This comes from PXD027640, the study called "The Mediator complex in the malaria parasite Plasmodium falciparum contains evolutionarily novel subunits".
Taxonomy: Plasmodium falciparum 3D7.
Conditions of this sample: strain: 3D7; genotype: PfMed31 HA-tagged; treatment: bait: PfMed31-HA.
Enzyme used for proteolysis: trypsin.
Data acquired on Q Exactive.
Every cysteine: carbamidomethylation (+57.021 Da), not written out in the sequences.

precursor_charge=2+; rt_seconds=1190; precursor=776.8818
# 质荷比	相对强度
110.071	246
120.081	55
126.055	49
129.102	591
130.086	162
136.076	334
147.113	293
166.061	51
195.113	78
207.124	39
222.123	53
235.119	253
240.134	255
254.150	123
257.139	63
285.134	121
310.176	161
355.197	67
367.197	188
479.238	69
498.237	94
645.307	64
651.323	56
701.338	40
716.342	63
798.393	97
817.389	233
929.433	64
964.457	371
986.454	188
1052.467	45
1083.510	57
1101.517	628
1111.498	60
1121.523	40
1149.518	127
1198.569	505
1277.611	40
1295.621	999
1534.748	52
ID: EKPPHFTAFMGYK - confident, 99%
Calculated mass: 1551.7544 Da | Precursor mass error: -3.5 ppm | Bond coverage: 11 of 12 | Source protein: 60S ribosomal protein L3 (PF3D7_1027800, Q8IJC6) | Location: 38-50 | Protein's organism: Plasmodium falciparum | Stretches of unproven order: E1-K2
Peak identities: immonium H = 110.07, immonium F = 120.08, y1-H2O = 129.10, y1-NH3 = 130.09, immonium Y = 136.08, y1 = 147.11, internal PP = 195.11, internal PH-CO = 207.12, internal PH = 235.12, b2-H2O = 240.13, internal HF-CO = 257.14, internal HF = 285.13, y2 = 310.18, b3 = 355.20, y3 = 367.20, internal PPHF = 479.24, y4 = 498.24, y5 = 645.31, internal PPHFTA = 651.32, internal PHFTAF = 701.34, y6 = 716.34, y7 = 817.39, y8 = 964.46, y9-H2O = 1083.51, y9 = 1101.52, y10 = 1198.57, y11-H2O = 1277.61, y11 = 1295.62